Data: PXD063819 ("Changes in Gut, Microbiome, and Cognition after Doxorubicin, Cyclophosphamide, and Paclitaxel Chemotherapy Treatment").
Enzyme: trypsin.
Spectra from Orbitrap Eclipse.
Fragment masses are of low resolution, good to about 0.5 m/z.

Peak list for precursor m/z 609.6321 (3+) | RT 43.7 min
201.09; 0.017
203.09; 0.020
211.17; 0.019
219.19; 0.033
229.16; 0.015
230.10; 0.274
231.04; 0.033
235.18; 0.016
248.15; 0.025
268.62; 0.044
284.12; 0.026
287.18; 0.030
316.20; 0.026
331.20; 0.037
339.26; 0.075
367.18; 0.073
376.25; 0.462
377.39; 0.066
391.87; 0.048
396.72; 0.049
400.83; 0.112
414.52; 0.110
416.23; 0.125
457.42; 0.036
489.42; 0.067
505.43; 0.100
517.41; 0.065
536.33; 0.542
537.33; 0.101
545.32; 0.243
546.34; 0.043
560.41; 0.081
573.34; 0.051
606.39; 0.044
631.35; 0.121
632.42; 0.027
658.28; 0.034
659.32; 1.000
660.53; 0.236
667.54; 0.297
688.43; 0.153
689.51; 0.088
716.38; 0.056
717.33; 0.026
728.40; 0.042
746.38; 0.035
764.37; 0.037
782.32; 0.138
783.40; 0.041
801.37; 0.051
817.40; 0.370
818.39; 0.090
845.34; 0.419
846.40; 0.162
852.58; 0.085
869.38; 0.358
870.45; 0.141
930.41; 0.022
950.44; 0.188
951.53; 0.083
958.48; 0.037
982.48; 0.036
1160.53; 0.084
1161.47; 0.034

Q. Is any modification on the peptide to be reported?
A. The answer is yes: a TMT 6/10/11-plex tag on the N-terminus, carbamidomethylation on C10 and a TMT 6/10/11-plex tag on K11.

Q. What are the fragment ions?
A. b4 at 659.32, y2 at 536.33, y1 at 376.25, b5 at 845.34, y5 at 869.38, b3 at 545.32, b5 iso1 at 846.40, y5 iso1 at 870.45, y4 at 782.32, b2 at 416.23, a4 at 631.35, y2 iso1 at 537.33, b8 at 1160.53, y1 iso1 at 377.39, y4^2 at 391.87, y2^2 at 268.62, b3 iso1 at 546.34, y4 iso1 at 783.40, b6 at 958.48, y4-H2O at 764.37, y6 at 982.48, b8 iso1 at 1161.47, b1 at 287.18

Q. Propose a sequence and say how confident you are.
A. [+229.1629]-GEENWLSDMC[+57.0215]K[+229.1629]
Est. probability: 99%
Not ruled out: none